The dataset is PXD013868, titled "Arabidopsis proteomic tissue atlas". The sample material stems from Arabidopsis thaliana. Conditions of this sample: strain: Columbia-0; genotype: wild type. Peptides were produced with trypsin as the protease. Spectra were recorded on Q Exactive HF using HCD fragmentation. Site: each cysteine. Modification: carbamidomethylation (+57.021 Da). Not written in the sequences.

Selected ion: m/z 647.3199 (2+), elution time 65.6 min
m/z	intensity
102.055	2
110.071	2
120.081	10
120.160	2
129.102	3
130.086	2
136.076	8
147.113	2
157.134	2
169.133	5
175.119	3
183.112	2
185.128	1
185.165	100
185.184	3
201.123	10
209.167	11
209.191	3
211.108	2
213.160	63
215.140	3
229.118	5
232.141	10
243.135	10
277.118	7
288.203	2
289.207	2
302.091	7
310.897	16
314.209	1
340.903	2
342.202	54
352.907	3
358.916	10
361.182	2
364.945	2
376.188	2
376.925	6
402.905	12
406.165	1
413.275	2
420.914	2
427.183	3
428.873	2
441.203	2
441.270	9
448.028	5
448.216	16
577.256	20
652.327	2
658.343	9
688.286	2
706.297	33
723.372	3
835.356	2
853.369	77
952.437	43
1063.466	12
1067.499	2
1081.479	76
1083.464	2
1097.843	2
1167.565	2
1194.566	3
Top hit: VIEVFEESEGR, probability 99%
Modifications: none
Formula: C56H88N14O21
Monoisotopic mass: 1292.6248 Da
Share of listed intensity explained: 80%
Cleavages seen: 10 of 10
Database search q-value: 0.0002
Measured neutral mass: 1292.625 Da
Residues whose order the peaks leave open: none
Ion assignments: 102.055: immonium E | 120.081: immonium F | 175.119: y1 | 185.165: a2 | 201.123: int(EV-CO) | 211.108: int(EV-H2O) | 213.160: b2 | 215.140: int(IE-CO) | 229.118: int(EV) | 232.141: y2 | 243.135: int(IE) | 277.118: int(FE) | 314.209: a3 | 342.202: b3 | 361.182: y3 | 376.188: int(EVF) | 413.275: a4 | 427.183: y7²⁺ | 441.270: b4 | 448.216: y4 | 577.256: y5 | 688.286: y6-H2O | 706.297: y6 | 835.356: y7-H2O | 853.369: y7 | 952.437: y8 | 1063.466: y9-H2O | 1081.479: y9 | 1194.566: y10